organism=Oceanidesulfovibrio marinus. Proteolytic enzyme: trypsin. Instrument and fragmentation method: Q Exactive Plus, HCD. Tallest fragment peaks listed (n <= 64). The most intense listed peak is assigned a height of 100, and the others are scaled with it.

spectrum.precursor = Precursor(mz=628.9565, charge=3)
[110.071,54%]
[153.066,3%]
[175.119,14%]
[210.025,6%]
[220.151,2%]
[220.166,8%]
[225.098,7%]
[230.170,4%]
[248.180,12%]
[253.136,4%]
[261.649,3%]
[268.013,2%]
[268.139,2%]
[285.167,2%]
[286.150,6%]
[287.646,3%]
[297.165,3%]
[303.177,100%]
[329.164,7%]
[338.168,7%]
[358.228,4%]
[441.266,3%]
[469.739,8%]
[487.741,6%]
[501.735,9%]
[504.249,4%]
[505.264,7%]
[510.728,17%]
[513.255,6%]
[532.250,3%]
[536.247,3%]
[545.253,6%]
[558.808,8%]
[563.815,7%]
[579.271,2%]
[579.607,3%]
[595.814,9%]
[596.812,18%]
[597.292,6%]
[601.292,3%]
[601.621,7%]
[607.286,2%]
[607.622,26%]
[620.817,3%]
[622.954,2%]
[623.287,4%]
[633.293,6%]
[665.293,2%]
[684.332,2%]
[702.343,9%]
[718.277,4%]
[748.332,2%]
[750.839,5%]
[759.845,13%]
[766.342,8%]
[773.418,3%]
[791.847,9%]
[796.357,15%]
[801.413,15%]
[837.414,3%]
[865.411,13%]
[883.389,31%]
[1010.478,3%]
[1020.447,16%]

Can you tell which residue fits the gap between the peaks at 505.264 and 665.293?
The step is 160.029; cysteine (C) with carbamidomethylation has residue mass 160.031 and matches it.

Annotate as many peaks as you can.
y1	175.119
y2	303.177
y4	532.250
y5	633.293
y6	796.357
y7	883.389
y8	1020.447
y8++	510.728
b2	358.228
b3	505.264
b4	665.293
b5	766.342
b6	865.411
b7++	501.735
b8++	545.253
b12++	791.847
y2-H2O	285.167
y2-NH3	286.150
b3-CH4SO	441.266
b4-CH4SO	601.292
b5-CH4SO	702.343
b5-H2O	748.332
b6-CH4SO	801.413
b8-H2O++	536.247
a6	837.414
precursor-CH4SO+++	607.622
precursor-H2O+++	622.954
internal HS	225.098
imm(H)	110.071
tag ion	230.170
precursor-H2O+++ isotope	623.287

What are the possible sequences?
* (tmt)-GAM(ox)C(cam)TVHSYTNDQR: very strong, 99%

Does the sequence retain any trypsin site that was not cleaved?
No missed sites.

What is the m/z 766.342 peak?
m/z: 766.342 | Ion: b5 | Description: the first 5 residues (GAMCT), charge 1+